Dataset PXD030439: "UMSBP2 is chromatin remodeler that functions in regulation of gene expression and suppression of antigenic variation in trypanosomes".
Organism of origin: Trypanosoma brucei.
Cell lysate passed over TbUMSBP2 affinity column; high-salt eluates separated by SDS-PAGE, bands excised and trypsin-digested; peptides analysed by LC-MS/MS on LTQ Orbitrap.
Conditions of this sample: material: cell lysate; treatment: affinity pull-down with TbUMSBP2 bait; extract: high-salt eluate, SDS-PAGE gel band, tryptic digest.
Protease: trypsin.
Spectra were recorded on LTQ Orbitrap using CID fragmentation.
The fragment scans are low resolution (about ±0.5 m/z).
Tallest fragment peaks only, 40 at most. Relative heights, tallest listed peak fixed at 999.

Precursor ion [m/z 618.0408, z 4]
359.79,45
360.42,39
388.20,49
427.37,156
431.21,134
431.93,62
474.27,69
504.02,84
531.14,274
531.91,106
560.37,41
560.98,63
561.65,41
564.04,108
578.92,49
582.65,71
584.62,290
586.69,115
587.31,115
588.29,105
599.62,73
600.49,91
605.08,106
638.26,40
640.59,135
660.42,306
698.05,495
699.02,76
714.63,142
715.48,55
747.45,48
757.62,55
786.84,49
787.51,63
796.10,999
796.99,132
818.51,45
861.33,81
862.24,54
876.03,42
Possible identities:
1. QAEYINC[+57.0215]PVDGPFKPDHYRY (0.99)
Chemical formula: C112H157N29O33S
Monoisotopic mass: 2468.1219 Da
Precursor mass error: +4.9 ppm
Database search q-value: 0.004
From protein: Adenosylhomocysteinase (Tb11.01.1350, Q383X0)
Observed mass: 2468.134 Da
Residues the ladder does not order: Q1-E3, I5-N6, G11-D16, H17-Y20
Annotated peaks:
427.37: y10^3
474.27: b4-H2O
531.14: y13^3
584.62: y14^3
586.69: b10-H2O^2
638.26: y4
640.59: y10^2
660.42: y16^3
698.05: y11^2
714.63: y17^3
747.45: y12^2
796.10: y13^2
861.33: b7-H2O
876.03: y14^2